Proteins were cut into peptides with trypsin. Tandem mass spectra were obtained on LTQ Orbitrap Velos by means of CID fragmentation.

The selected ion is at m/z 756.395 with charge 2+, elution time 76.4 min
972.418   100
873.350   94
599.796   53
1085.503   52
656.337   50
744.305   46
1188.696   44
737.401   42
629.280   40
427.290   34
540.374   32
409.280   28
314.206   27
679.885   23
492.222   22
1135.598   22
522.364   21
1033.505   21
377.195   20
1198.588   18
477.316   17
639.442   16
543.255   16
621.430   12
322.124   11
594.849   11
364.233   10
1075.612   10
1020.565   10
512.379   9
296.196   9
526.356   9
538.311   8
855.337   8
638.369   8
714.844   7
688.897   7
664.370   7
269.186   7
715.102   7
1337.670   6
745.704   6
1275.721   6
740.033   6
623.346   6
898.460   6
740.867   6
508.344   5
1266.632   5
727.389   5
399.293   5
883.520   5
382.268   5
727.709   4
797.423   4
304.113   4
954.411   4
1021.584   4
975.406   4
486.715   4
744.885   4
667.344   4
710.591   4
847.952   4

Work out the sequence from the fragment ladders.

The precursor at m/z 756.395, charge 2+, has a neutral mass of 1510.775 Da.

With water plus a proton (19.018) as the starting point, the y ladder from the C-terminus reads:
y(n) 377.195: +358.177 = residues left unassigned
y(n) 492.222: +115.027 = D
y(n) 629.280: +137.058 = H
y(n) 744.305: +115.025 = D
y(n) 873.350: +129.045 = E
y(n) 972.418: +99.068 = V
y(n) 1085.503: +113.085 = L/I
y(n) 1198.588: +113.085 = L/I
Remainder from the last y ion to MH+: 313.19 = residues left unassigned

b series | from N-terminus | start H+ (1.007):
b(n) 314.206: +313.199 = residues left unassigned
b(n) 427.290: +113.084 = L/I
b(n) 540.374: +113.084 = L/I
b(n) 639.442: +99.068 = V
b(n) 1020.565: +381.123 = residues left unassigned
b(n) 1135.598: +115.033 = D
b(n) 1266.632: +131.034 = M
b(n) 1337.670: +71.038 = A
Spacing between the final b ion and MH+ minus water: 156.10 = R

So far the sequence reads [313.199 Da]LLVEDHDMAR, with masses in place of the unread parts. L is written for L/I.

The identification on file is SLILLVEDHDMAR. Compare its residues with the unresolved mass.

Gap 313.199 -> SLI (313.200)
Its calculated mass is 1510.781 Da, and the precursor gives 1510.775.

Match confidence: 99%
Peak identities: {"296.196": "b3-H2O", "314.206": "b3", "377.195": "y3", "399.293": "a4", "409.280": "b4-H2O", "427.290": "b4", "486.715": "y8++", "492.222": "y4", "512.379": "a5", "522.364": "b5-H2O", "540.374": "b5", "543.255": "y9++", "599.796": "y10++", "621.430": "b6-H2O", "629.280": "y5", "639.442": "b6", "656.337": "y11++", "744.305": "y6", "855.337": "y7-H2O", "873.350": "y7", "954.411": "y8-H2O", "972.418": "y8", "1020.565": "b9", "1085.503": "y9", "1135.598": "b10", "1198.588": "y10", "1266.632": "b11", "1337.670": "b12"}